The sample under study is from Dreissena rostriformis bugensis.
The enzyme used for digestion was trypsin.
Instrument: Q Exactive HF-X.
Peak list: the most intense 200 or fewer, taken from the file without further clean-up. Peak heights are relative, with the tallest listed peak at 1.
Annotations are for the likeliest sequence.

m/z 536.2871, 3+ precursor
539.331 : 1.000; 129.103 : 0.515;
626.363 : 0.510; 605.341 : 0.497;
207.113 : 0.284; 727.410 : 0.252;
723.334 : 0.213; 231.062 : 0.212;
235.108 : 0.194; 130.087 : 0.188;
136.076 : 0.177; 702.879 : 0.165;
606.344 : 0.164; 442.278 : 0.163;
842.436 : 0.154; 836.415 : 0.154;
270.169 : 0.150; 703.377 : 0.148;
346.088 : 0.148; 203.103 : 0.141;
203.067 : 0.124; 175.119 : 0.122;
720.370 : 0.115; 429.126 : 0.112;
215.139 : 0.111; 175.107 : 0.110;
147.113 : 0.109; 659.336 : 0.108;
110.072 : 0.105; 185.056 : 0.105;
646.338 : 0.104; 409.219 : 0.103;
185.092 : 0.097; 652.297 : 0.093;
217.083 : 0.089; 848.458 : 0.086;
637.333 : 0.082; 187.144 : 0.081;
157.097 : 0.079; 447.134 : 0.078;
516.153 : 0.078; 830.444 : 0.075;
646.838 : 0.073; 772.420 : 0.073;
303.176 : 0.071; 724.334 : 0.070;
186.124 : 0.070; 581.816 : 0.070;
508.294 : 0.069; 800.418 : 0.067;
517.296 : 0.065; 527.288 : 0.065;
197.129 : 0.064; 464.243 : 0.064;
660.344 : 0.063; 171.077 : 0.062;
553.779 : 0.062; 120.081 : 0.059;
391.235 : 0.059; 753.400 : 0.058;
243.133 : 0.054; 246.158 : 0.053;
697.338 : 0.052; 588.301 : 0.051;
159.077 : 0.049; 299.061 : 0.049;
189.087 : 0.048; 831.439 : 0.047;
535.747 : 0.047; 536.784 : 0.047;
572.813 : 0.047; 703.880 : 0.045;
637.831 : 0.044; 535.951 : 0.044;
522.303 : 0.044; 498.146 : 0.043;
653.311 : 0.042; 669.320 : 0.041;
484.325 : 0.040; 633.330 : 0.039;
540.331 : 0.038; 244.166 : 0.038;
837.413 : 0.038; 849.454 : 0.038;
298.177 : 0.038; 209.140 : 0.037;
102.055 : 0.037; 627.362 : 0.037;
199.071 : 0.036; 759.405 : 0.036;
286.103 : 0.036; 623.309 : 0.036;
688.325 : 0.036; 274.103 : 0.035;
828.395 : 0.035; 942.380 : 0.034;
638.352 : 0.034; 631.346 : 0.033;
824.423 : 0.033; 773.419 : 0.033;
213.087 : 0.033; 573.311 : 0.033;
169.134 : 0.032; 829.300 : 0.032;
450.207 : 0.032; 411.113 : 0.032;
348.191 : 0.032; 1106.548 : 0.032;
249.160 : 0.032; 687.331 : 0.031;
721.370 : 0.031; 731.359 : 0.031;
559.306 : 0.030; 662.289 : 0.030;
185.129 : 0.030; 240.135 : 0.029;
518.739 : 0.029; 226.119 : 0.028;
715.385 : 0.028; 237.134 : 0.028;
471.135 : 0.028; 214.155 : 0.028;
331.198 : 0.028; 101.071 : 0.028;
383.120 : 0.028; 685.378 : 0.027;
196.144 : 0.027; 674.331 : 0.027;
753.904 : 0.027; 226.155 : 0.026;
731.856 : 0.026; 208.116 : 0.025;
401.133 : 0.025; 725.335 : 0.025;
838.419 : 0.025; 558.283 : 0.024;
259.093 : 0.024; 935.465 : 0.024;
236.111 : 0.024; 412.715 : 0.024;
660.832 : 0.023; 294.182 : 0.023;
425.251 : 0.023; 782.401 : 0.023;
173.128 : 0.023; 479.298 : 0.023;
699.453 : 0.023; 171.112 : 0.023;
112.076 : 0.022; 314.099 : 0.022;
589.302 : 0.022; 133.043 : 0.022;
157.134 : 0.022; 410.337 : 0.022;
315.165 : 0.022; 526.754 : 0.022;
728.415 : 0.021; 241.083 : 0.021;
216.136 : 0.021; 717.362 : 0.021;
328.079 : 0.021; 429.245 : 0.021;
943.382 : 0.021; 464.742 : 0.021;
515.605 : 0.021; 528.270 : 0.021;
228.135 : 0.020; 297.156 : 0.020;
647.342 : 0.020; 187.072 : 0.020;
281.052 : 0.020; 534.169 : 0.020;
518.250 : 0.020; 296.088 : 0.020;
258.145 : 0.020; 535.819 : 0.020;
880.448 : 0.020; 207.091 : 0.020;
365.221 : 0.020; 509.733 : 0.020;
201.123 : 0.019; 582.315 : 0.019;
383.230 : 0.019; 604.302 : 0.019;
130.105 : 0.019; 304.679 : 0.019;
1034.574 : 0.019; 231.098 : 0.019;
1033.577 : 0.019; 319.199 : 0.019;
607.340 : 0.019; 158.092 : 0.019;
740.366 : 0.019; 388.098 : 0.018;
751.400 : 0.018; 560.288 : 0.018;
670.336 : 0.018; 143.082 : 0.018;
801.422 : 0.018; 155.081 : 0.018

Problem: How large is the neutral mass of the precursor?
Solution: Neutral mass = 3 × (m/z − 1.00728) = 1605.839 Da.

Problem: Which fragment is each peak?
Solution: 175.119 y1+ +R, 409.219 y3+ +AY, 508.294 y4+ +V, 605.341 y5+ +P, 303.176 y5++, 720.370 y6+ +D, 848.458 y7+ +K, 1033.577 y9+ +GK, 517.296 y9++, 581.816 y10++ +E, 646.338 y11++ +E, 702.879 y12++ +L, 753.400 y13++ +T, 203.103 b2+ +TT, 158.092 y1-NH3+, 830.444 y7-H2O+, 572.813 y10-H2O++, 637.333 y11-H2O++, 185.092 b2-H2O+, 298.177 b3-H2O+, 175.107 a2+, 297.156 int(EGK-H2O), 315.165 int(EGK), 429.245 int(GKKD), 102.055 imm E, 136.076 imm Y, 573.311 y10-H2O++ iso1, 582.315 y10++ iso1, 606.344 y5+ iso1, 637.831 y11-H2O++ iso1, 646.838 y11++ iso1, 647.342 y11++ iso2, 703.377 y12++ iso1, 703.880 y12++ iso2, 721.370 y6+ iso1, 753.904 y13++ iso1, 849.454 y7+ iso1, 1034.574 y9+ iso1

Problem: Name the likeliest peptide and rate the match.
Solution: TTLEEGKKDPVAYR [high]
Looks chimeric with: AYIAAM(ox)DTAK (2+, m/z 535.76): 147.113 y1+, 235.108 b2+, 319.199 y3+, 348.191 b3+, 652.297 y6+, 723.334 y7+, 836.415 y8+